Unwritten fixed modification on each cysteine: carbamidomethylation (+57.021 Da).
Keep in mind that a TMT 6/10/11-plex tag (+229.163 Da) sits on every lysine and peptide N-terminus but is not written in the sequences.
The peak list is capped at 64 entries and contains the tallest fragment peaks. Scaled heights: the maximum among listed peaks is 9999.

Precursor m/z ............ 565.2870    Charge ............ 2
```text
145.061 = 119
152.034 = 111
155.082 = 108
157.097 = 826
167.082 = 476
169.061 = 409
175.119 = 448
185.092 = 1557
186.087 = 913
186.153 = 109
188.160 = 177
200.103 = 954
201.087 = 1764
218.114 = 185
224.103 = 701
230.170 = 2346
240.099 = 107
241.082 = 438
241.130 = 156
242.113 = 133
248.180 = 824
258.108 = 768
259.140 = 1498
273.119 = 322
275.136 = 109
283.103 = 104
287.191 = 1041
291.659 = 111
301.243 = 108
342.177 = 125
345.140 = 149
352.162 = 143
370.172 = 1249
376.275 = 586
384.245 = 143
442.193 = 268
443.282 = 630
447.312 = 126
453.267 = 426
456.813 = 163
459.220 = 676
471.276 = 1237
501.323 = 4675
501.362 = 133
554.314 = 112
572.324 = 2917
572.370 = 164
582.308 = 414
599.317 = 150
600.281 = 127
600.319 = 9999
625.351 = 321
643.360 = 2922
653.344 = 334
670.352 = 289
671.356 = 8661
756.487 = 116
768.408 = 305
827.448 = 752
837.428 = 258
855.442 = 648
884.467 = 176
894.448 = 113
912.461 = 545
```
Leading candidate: GPSEAPSGQA
Estimated confidence: 99%
Chemical formula: C44[13C]4H77N12[15N]O18; Cleavages seen: 8 of 9; Order not fixed by the main ion series: Q9-A10
Ion assignments: y2 (218.114) | y3 (275.136) | y5 (459.220) | b1 (287.191) | b2 (384.245) | b3 (471.276) | b4 (600.319) | b5 (671.356) | b6 (768.408) | b7 (855.442) | b8 (912.461) | y2-H2O (200.103) | y2-NH3 (201.087) | y3-NH3 (258.108) | y4-NH3 (345.140) | y5-NH3 (442.193) | b3-H2O (453.267) | b4-H2O (582.308) | b5-H2O (653.344) | b7-H2O (837.428) | b8-H2O (894.448) | a3 (443.282) | a4 (572.324) | a5 (643.360) | a7 (827.448) | a8 (884.467) | internal SG (145.061) | internal PS-CO (157.097) | internal PS-H2O (167.082) | internal PS (185.092) | internal GQ (186.087) | internal PSG-H2O (224.103) | internal PSG (242.113) | internal SGQ (273.119) | internal PSGQ (370.172) | cleaved tag (230.170)

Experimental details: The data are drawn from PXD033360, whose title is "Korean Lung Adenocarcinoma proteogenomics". The sample was prepared from Homo sapiens. Sample conditions: material: lung tissue; clinical group: never-smoker lung adenocarcinoma without EGFR or ALK alteration; extract: tryptic peptides, high-pH reversed-phase fraction, global proteome; fraction: 8. Protease used: trypsin. Tandem mass spectra were obtained on Q Exactive by means of HCD fragmentation.